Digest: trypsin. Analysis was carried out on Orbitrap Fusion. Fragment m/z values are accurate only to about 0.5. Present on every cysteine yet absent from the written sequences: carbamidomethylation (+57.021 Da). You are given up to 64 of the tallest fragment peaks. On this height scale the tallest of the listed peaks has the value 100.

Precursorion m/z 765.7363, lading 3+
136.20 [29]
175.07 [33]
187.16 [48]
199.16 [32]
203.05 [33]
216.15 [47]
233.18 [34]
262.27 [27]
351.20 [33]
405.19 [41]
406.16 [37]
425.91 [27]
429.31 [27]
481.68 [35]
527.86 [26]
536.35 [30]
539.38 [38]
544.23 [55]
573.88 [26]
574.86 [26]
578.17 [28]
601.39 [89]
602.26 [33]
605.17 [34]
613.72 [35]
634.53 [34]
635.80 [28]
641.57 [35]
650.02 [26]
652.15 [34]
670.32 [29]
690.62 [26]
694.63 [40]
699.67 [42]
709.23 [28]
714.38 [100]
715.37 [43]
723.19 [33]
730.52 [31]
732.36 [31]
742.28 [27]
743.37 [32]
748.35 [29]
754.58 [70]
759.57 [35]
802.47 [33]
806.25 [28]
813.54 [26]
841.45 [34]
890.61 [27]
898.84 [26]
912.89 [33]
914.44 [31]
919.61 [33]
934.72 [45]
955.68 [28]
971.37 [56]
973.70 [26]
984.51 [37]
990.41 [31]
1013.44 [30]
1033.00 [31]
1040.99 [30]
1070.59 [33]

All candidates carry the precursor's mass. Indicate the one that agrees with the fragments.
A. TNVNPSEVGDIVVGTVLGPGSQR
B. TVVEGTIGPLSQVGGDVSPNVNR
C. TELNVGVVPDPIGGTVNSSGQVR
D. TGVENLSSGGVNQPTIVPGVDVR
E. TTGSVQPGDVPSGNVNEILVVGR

The answer is A, TNVNPSEVGDIVVGTVLGPGSQR. A count of matched b and y ions gives 18 for A, 2 for B, 5 for C, 4 for D and 3 for E.

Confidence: firm
Identified fragments: 175.07 (y1), 216.15 (b2), 429.31 (b4), 544.23 (y5), 601.39 (y6), 602.26 (y6 isotope), 613.72 (b12++), 690.62 (y14-H2O++), 699.67 (y14++), 714.38 (y7), 715.37 (y7 isotope), 742.28 (b7), 813.54 (y8), 841.45 (b8), 914.44 (y9), 971.37 (y10), 1013.44 (b10), 1040.99 (y21++), 1070.59 (y11)